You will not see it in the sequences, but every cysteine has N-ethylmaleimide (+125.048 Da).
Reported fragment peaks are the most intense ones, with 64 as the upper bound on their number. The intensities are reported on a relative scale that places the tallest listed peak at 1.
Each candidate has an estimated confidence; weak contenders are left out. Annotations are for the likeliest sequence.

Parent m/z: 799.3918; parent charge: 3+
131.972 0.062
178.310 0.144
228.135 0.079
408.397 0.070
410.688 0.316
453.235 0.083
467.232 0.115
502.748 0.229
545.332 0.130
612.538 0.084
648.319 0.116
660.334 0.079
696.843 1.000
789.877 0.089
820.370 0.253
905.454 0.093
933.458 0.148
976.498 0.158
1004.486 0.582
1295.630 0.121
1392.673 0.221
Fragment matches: 660.334 (y7), 1295.630 (y12), 648.319 (y12^2), 1392.673 (y13), 696.843 (y13^2), 820.370 (b7), 410.688 (b7^2), 933.458 (b8), 467.232 (b8^2), 1004.486 (b9), 502.748 (b9^2), 905.454 (a8), 976.498 (a9)
Sequence: [+42.0106]-SGNRPEHIAPPEVFYNAGEAAK
Match probability: 60%
Competing matches: none found
Precursor neutral mass: 2395.154 Da

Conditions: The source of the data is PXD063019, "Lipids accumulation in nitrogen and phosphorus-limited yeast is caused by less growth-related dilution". Organisms in this study: Yarrowia lipolytica and Rhodotorula toruloides. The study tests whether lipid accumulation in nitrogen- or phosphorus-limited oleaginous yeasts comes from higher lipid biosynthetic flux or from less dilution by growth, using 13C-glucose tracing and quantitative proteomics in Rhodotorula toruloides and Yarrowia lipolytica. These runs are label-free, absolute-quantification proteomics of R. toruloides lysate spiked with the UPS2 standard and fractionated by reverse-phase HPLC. Recorded for this sample: strain: IFO0880; material: cells; method: label-free data-dependent acquisition, Orbitrap Fusion Lumos. Peptides were produced with trypsin as the protease. MS/MS fragmentation: HCD.